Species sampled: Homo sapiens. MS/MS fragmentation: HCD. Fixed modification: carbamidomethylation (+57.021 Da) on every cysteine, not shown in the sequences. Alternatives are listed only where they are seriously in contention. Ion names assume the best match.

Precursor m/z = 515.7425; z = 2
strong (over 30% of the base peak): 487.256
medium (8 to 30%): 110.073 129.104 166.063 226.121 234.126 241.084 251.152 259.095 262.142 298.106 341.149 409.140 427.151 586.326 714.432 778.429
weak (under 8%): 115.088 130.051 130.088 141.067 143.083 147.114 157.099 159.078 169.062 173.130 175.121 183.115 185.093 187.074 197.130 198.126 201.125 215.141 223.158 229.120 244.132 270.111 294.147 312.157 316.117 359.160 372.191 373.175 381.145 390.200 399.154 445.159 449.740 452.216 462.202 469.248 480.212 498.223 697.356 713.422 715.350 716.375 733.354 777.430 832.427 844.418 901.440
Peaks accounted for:
y1+ 147.114
y2+ 262.142
y3+ 390.200
y4+ 487.256
y4++ 244.132
y5+ 586.326
y7+ 844.418
y8+ 901.440
b2+ 187.074
b3+ 316.117
b4+ 445.159
y1-H2O+ 129.104
y1-NH3+ 130.088
y3-H2O+ 372.191
y3-NH3+ 373.175
y4-H2O+ 469.248
y6-H2O+ 697.356
b2-H2O+ 169.062
b3-H2O+ 298.106
b4-H2O+ 427.151
a2+ 159.078
internal VP 197.130
internal PQ-CO 198.126
internal EV-CO 201.125
internal PQ 226.121
internal EV 229.120
internal EE-H2O 241.084
internal EE 259.095
internal PQD 341.149
Putative IDs: {"EGEEVPQDK": "99%"}
Monoisotopic mass: 1029.4615 Da
Mass error: +8.7 ppm
Protein's organism: Homo sapiens
Precursor neutral mass: 1029.470 Da